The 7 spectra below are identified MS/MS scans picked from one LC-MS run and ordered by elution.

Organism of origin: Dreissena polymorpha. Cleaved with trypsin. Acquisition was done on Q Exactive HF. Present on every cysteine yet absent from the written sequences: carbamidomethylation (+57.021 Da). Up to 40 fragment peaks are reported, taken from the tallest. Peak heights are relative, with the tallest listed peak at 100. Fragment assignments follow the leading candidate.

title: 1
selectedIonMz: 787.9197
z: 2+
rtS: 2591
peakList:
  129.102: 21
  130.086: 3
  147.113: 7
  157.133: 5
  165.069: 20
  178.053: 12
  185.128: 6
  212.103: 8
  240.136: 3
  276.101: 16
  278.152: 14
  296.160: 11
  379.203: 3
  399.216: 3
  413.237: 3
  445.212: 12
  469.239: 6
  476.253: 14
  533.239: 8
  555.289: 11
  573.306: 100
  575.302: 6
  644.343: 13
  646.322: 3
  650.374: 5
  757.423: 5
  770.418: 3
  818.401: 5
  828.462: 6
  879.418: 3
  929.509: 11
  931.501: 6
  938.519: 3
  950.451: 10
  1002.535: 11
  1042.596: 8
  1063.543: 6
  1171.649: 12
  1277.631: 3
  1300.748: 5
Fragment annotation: 129.102 = y1-H2O+, 130.086 = y1-NH3+, 147.113 = y1+, 157.133 = int. AL-CO, 185.128 = int. AL, 212.103 = b2-CH4SO+, 276.101 = b2+, 278.152 = y2+, 296.160 = int. PPT, 379.203 = y3+, 469.239 = b4-CH4SO+, 476.253 = y4+, 533.239 = b4+, 555.289 = y5-H2O+, 573.306 = y5+, 644.343 = y6+, 646.322 = b5+, 650.374 = y12++, 757.423 = y7+, 818.401 = b7+, 828.462 = y8+, 929.509 = y9+, 931.501 = b8+, 1002.535 = b9+, 1042.596 = y10+, 1171.649 = y11+
Candidate peptides:
1) M(ox)QKEITALAPPTMK [99%]

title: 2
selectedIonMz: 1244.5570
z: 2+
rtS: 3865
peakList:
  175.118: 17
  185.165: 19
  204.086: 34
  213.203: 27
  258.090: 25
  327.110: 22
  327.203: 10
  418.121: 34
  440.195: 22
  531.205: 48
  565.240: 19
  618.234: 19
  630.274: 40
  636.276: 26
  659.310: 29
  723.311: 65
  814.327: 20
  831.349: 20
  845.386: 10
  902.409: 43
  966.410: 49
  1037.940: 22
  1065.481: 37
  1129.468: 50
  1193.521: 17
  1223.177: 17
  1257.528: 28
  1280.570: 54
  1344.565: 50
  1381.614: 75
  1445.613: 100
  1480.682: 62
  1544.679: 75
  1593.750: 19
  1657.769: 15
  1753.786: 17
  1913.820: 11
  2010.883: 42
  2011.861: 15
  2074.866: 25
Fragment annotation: 175.118 = y1+, 185.165 = a2+, 258.090 = int. PC, 327.203 = b3+, 418.121 = int. PCC, 531.205 = int. PCCI, 565.240 = y4+, 630.274 = int. PCCIV, 636.276 = y5+, 659.310 = y6-CH4SO+, 723.311 = y6+, 814.327 = b7-NH3+, 831.349 = b7+, 845.386 = y7-CH4SO+, 902.409 = y8-CH4SO+, 966.410 = y8+, 1037.940 = y17++, 1065.481 = y9-CH4SO+, 1129.468 = y9+, 1257.528 = y10+, 1280.570 = y11-CH4SO+, 1344.565 = y11+, 1381.614 = y12-CH4SO+, 1445.613 = y12+, 1480.682 = y13-CH4SO+, 1544.679 = y13+, 1657.769 = y14+, 1753.786 = y15-CH4SO+, 1913.820 = y16-CH4SO+, 2010.883 = y17-CH4SO+, 2074.866 = y17+
Candidate peptides:
1) LVNSPCCIVTSQYGWSANM(ox)ER [99%]

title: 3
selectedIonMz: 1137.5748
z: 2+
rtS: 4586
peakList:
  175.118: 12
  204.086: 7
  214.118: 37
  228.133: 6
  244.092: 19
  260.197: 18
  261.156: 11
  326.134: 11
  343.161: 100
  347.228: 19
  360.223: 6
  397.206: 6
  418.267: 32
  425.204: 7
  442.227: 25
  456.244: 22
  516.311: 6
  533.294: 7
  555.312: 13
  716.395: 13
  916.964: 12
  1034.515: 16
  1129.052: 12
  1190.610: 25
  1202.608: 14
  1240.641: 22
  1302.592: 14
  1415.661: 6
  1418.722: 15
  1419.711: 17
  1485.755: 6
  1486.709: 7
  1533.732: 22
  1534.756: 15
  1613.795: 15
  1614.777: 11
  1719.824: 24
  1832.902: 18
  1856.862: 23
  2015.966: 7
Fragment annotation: 214.118 = b2+, 244.092 = int. NE, 260.197 = y2+, 326.134 = b3-NH3+, 343.161 = b3+, 347.228 = y3+, 418.267 = y4+, 425.204 = b4-NH3+, 442.227 = b4+, 456.244 = int. NEVL, 533.294 = y5+, 555.312 = b5+, 916.964 = y15++, 1034.515 = y9+, 1129.052 = parent-NH3++, 1190.610 = y10+, 1240.641 = b10+, 1418.722 = y12+, 1533.732 = y13+, 1613.795 = b13+, 1719.824 = y14+, 1832.902 = y15+, 1856.862 = b15+
Candidate peptides:
1) VNEVLWDLDRPFEQDASLK [99%]

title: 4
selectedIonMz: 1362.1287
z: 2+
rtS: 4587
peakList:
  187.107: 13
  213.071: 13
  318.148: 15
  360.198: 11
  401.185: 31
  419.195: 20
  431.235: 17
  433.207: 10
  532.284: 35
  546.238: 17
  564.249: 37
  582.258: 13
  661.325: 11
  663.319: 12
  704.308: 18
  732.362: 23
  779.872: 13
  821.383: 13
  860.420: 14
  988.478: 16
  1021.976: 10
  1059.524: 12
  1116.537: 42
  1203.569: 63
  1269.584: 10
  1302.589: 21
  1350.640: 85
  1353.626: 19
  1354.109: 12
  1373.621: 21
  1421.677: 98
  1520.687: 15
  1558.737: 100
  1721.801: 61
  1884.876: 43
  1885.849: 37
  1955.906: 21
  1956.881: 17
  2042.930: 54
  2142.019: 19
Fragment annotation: 187.107 = b2+, 318.148 = b3+, 360.198 = y3+, 401.185 = b4-H2O+, 419.195 = b4+, 431.235 = y4+, 532.284 = y5+, 564.249 = b5-H2O+, 582.258 = b5+, 661.325 = y6+, 663.319 = b6-H2O+, 732.362 = y7+, 779.872 = y15++, 821.383 = b8-H2O+, 860.420 = y8+, 988.478 = y9+, 1021.976 = y19++, 1059.524 = y10+, 1116.537 = y11+, 1203.569 = y12+, 1302.589 = b11+, 1350.640 = y13+, 1353.626 = parent-NH3++, 1373.621 = b12+, 1421.677 = y14+, 1520.687 = b13+, 1558.737 = y15+, 1721.801 = y16+, 1884.876 = y17+, 1955.906 = y18+, 2042.930 = y19+, 2142.019 = y20+
Candidate peptides:
1) SVMTYVSAYYHAFSGAQQAETAANR [99%]

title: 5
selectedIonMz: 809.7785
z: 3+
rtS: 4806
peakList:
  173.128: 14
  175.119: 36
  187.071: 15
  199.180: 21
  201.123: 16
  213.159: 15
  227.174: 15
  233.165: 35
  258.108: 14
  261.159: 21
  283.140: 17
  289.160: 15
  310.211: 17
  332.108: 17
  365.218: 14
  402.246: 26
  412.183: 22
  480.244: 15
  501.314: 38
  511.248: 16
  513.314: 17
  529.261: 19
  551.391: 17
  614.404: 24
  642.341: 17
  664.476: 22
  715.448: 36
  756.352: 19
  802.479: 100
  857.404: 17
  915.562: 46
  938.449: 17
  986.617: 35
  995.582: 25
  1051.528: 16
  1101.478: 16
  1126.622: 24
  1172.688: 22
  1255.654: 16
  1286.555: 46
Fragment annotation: 173.128 = int. IS-CO, 175.119 = y1+, 187.071 = int. EG, 199.180 = int. II-CO, 201.123 = int. IS, 213.159 = int. LV, 227.174 = int. II, 258.108 = int. GEA, 289.160 = y2+, 310.211 = int. PLV, 332.108 = int. SED, 402.246 = y3+, 501.314 = y4+, 551.391 = b5+, 614.404 = y5+, 642.341 = y12-H2O++, 664.476 = b6+, 715.448 = y6+, 802.479 = y7+, 915.562 = y8+, 995.582 = b9+, 1126.622 = b10+, 1255.654 = b11+
Candidate peptides:
1) KPLVIISEDMEGEALSTLVLNR [99%]

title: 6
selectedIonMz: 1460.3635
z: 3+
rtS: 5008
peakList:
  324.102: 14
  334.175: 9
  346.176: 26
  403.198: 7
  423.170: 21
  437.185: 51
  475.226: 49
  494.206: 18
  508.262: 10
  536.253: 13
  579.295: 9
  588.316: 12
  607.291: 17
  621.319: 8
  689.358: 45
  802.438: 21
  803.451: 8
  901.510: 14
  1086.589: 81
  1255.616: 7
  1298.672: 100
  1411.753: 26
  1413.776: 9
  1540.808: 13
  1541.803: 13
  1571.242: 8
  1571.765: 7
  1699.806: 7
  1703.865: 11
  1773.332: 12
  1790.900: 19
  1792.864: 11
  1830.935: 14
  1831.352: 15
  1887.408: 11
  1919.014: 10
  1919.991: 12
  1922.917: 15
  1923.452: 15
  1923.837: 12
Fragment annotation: 324.102 = int. CY, 334.175 = int. YVA, 423.170 = int. CYV, 437.185 = b3+, 475.226 = y4+, 494.206 = int. CYVA, 508.262 = a4+, 536.253 = b4+, 579.295 = a5+, 588.316 = y5+, 607.291 = b5+, 689.358 = y6+, 802.438 = y7+, 901.510 = y8+, 1086.589 = y10+, 1298.672 = y12+, 1411.753 = y13+, 1540.808 = y14+, 1541.803 = y14+ iso1, 1703.865 = y15+, 1790.900 = y16+
Candidate peptides:
1) LCYVALDFEQEMQTAASSSSLEKSYELPDGQVITIGNER [90%]

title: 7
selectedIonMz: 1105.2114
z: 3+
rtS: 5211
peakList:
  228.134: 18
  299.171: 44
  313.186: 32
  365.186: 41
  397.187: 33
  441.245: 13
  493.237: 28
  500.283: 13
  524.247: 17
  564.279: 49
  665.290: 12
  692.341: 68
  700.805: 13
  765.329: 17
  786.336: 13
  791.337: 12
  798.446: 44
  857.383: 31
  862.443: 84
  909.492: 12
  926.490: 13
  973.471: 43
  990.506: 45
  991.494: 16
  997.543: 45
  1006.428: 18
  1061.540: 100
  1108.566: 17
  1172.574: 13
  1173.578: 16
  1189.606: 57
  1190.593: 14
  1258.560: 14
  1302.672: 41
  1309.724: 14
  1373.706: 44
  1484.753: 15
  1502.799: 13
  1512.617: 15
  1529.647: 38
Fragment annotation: 228.134 = int. VQ, 299.171 = int. AVQ, 313.186 = int. QAL, 365.186 = y3+, 441.245 = int. QALQ, 493.237 = y4+, 500.283 = y5-CH4SO+, 524.247 = b5+, 564.279 = y5+, 692.341 = y6+, 786.336 = b7+, 798.446 = y8-CH4SO+, 862.443 = y8+, 973.471 = y9-NH3+, 990.506 = y9+, 997.543 = y10-CH4SO+, 1061.540 = y10+, 1172.574 = y11-NH3+, 1173.578 = y11-NH3+ iso1, 1189.606 = y11+, 1258.560 = b11+, 1302.672 = y12+, 1309.724 = y13-CH4SO+, 1373.706 = y13+, 1484.753 = y14-NH3+, 1512.617 = b14-NH3+, 1529.647 = b14+
Candidate peptides:
1) GYGFVDFETNQAAELAVQALQAQGIQAQM(ox)AK [90%]